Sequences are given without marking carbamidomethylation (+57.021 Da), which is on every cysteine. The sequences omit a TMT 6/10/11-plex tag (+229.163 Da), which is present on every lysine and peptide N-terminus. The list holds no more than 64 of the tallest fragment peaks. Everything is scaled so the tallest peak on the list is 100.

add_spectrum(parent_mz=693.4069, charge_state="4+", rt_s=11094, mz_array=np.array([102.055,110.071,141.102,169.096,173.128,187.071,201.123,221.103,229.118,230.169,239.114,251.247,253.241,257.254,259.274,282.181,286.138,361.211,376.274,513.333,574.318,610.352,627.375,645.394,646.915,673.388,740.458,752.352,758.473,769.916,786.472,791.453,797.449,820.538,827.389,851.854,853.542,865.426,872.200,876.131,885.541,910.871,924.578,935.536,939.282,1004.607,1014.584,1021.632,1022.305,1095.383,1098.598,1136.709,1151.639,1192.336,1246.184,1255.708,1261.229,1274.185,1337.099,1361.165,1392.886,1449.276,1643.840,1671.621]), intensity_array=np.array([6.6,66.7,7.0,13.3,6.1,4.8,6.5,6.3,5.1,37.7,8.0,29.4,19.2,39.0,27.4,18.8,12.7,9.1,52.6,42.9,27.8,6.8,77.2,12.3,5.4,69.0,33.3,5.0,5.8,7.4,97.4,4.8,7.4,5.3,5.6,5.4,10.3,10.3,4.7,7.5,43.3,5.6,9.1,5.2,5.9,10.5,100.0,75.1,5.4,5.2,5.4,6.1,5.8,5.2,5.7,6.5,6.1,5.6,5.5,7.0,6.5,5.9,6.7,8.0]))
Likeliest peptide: MVGGVLVEHTVEGVLPALINHK (confident)
Modified residues: only the fixed ones; Theoretical neutral mass: 2769.5981 Da; Mass error: +0.1 ppm; Bond coverage: 14 of 21; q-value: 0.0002; From protein: Prefoldin subunit 2 (MGAL_10B003478, A0A8B6BNH3); Taxon: Mytilus galloprovincialis
Annotated peaks: 102.055 is Imm-E, 110.071 is Imm-H, 141.102 is int(PA-28), 169.096 is int(PA), 173.128 is int(TV-28), 187.071 is int(EG), 201.123 is int(TV), 221.103 is int(HT-18), 229.118 is int(VE), 230.169 is whole tag, 239.114 is int(HT), 282.181 is int(LPA), 286.138 is int(VEG), 361.211 is b1, 376.274 is y1, 513.333 is y2, 574.318 is b4, 610.352 is y3-17, 627.375 is y3, 645.394 is a5, 673.388 is b5, 740.458 is y4, 758.473 is a6, 786.472 is b6, 853.542 is y5, 885.541 is b7, 924.578 is y6, 1004.607 is y7-17, 1014.584 is b8, 1021.632 is y7, 1151.639 is b9

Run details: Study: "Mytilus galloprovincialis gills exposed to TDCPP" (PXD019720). In terms of species, the sample is from Mytilus galloprovincialis. Sample details: run type: fraction series; material: gills; mixed conditions: control, solvent control (acetone) and TDCPP 10 µg/L at 7 and 28 days; extract: high pH reversed-phase peptide fraction; fraction: fraction 7. Enzymatic digestion was performed using trypsin. Run on LTQ Orbitrap Elite.